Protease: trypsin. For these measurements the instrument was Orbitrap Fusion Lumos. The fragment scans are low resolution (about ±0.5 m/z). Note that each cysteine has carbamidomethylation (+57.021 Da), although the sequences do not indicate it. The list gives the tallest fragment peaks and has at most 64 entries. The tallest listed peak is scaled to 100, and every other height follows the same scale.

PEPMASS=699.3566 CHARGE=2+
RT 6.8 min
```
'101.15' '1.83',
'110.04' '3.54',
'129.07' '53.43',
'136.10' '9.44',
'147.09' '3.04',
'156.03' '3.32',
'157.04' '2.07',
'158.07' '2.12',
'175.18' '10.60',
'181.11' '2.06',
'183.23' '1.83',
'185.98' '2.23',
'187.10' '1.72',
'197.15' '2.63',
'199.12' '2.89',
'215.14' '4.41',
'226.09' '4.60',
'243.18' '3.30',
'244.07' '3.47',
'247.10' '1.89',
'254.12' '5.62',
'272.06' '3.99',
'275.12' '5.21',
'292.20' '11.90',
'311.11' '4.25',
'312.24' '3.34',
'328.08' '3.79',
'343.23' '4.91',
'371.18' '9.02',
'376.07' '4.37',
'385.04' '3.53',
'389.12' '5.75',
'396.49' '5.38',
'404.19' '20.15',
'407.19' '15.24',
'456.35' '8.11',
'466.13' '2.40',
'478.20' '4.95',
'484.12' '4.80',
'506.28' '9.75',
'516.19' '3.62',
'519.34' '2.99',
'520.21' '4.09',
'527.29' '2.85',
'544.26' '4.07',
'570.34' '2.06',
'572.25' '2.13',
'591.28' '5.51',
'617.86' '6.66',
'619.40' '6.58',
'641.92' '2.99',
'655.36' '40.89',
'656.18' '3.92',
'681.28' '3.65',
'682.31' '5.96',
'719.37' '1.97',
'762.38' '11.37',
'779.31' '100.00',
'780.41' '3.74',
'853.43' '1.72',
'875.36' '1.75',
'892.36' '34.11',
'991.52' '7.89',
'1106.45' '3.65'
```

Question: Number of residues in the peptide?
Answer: Number of residues: 11.

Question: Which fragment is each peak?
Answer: 158.07 is y(1)-NH3+; 175.18 is y(1)+; 275.12 is b(2)-NH3+; 292.20 is b(2)+; 389.12 is b(3)-H2O+; 404.19 is y(3)+; 407.19 is b(3)+; 478.20 is a(4)+; 506.28 is b(4)+; 519.34 is y(4)+; 617.86 is y(10)++; 619.40 is b(5)+; 682.31 is y(5)+; 762.38 is y(6)-NH3+; 779.31 is y(6)+; 780.41 is y(6)+ iso1; 892.36 is y(7)+; 991.52 is y(8)+; 1106.45 is y(9)+

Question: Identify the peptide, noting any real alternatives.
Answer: YKDVLPYDQTR, secure

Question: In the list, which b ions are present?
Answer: b2, b3, b4 and b5.

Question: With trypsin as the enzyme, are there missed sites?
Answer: n = 1; after K2.

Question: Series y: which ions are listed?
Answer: y1, y3, y4, y5, y6, y7, y8, y9 and y10.